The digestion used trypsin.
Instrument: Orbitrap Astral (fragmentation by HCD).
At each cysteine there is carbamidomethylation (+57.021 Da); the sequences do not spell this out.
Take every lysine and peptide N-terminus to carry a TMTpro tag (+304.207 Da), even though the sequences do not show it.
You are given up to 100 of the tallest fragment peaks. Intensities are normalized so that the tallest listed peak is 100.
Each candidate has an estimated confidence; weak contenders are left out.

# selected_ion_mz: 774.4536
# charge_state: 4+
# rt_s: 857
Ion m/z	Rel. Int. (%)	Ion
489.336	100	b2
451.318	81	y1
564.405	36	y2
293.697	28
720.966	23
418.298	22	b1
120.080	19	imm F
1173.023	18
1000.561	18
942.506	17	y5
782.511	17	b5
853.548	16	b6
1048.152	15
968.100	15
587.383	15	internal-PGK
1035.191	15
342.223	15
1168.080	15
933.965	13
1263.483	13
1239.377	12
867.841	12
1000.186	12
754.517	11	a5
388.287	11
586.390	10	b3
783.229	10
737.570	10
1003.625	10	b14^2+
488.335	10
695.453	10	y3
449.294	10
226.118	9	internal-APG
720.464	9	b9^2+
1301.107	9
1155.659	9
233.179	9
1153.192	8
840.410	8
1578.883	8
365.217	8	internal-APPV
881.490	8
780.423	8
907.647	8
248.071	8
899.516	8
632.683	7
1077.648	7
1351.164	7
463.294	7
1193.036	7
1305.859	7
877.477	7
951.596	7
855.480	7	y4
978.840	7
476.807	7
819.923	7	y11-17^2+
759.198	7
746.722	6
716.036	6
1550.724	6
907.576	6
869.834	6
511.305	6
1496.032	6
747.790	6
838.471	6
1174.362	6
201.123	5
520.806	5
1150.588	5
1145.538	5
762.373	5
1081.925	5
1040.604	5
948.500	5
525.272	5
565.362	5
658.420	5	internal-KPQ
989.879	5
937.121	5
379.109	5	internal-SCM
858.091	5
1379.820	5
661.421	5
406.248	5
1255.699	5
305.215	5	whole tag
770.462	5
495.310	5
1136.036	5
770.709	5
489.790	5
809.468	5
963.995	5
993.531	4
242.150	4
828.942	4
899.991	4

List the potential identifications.
LAPPVAPGKPQLDLFSCMLK (99%)

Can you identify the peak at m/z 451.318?
Peak m/z 451.318 -> y1: the last residue (K), charge 1+.

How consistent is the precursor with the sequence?
The error is -1.7 ppm, given a calculated m/z of 774.4549.

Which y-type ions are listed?
y1, y2, y3, y4 and y5.

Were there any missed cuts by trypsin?
Zero missed sites.